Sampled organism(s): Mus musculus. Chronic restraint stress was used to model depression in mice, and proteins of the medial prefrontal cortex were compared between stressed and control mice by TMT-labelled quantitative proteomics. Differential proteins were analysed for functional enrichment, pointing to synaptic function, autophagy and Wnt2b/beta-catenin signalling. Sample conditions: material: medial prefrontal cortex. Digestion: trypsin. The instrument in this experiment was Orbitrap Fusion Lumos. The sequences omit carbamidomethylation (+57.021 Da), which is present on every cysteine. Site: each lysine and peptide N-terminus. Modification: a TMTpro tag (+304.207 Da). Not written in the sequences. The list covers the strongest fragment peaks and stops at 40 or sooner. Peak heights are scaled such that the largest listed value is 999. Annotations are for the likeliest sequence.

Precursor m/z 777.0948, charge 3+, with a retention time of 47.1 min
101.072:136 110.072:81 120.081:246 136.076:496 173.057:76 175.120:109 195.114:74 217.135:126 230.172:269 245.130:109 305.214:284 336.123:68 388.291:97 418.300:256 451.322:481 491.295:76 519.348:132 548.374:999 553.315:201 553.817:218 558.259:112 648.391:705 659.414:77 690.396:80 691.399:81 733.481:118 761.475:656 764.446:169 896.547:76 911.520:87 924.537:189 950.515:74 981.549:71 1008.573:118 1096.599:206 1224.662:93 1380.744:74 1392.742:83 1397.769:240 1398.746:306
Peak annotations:
451.32,y1
548.37,y2
764.45,y4
911.52,y5
1008.57,y6
553.32,y7 2+
418.30,b1
519.35,b2
648.39,b3
761.48,b4
924.54,b5
1096.60,b7
659.41,y3-H2O
733.48,a4
896.55,a5
173.06,internal-GD
195.11,internal-PP
217.14,internal-PF-CO
245.13,internal-PF
558.26,internal-PPFSE
101.07,Imm-Q
120.08,Imm-F
136.08,Imm-Y
305.21,cleaved tag
553.82,y7 2+ 13C
Potential peptides:
1. LTELYGDQPPFSEPK (firm, 99%)
Molecular formula: C95[13C]14H167N19[15N]4O32
Neutral mass: 2328.263 Da